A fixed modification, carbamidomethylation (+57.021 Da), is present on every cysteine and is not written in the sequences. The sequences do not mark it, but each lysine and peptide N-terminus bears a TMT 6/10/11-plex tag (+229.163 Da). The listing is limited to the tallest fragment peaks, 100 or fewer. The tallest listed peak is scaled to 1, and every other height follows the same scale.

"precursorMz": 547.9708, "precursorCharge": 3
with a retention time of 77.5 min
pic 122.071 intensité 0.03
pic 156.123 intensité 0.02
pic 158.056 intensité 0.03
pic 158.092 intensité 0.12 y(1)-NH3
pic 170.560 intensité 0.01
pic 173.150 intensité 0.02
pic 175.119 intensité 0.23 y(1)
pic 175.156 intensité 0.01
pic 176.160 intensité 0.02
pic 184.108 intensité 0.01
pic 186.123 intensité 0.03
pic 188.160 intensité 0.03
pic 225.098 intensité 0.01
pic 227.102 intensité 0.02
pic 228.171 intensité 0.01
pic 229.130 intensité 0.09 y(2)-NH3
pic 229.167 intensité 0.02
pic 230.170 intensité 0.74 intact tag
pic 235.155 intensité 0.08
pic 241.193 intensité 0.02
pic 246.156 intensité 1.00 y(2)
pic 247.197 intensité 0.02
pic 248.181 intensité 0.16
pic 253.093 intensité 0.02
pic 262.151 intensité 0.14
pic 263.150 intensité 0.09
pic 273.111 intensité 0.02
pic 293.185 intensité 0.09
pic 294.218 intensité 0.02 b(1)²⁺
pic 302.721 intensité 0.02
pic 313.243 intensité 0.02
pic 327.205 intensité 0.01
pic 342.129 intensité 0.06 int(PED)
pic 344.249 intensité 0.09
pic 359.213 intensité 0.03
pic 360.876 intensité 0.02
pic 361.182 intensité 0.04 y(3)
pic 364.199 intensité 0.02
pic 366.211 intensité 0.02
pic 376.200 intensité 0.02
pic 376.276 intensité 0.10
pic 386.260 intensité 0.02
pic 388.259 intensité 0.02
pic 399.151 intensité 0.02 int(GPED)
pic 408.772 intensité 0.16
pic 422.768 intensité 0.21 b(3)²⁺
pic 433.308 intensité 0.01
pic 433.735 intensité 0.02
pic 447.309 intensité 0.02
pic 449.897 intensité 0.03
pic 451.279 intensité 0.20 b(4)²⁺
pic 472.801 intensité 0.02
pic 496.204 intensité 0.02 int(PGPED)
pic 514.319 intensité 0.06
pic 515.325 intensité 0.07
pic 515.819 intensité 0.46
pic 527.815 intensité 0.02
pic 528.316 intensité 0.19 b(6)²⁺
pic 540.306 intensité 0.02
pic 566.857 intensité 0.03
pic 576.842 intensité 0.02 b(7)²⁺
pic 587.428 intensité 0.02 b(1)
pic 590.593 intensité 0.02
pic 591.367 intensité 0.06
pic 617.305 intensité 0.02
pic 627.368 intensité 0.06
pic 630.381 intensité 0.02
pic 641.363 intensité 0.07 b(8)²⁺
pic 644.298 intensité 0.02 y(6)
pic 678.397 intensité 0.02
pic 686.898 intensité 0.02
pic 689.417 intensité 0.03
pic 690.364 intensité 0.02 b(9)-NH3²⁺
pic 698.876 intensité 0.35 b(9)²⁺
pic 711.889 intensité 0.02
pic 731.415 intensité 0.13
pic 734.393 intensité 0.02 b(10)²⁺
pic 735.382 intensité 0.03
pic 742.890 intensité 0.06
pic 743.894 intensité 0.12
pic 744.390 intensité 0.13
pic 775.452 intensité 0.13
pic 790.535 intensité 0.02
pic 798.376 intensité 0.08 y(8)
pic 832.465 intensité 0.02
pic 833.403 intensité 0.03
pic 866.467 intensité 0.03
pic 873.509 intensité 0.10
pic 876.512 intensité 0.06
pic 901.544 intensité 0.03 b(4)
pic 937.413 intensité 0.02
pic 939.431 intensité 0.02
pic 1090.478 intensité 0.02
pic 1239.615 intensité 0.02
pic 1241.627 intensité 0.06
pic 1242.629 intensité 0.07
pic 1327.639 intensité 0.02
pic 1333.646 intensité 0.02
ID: KQEGPGPEDAR 0.99
Modifications: only the fixed ones
Monoisotopic mass: 1640.8888 Da
Error: +1.1 ppm
Intensity explained: 50%
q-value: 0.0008
Source protein: Zinc finger protein 512B (ZNF512B, Q96KM6)
Position in protein: 460-470
Organism: Homo sapiens
Residues the ladder does not order: Q2-E3

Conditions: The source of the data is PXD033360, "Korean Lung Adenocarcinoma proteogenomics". This sample is of Homo sapiens origin. Experimental condition: material: lung tissue; clinical group: never-smoker lung adenocarcinoma without EGFR or ALK alteration; extract: tryptic peptides, high-pH reversed-phase fraction, global proteome; fraction: 7. enzyme=trypsin. The fragmentation method was HCD, and the measurements were made on Q Exactive.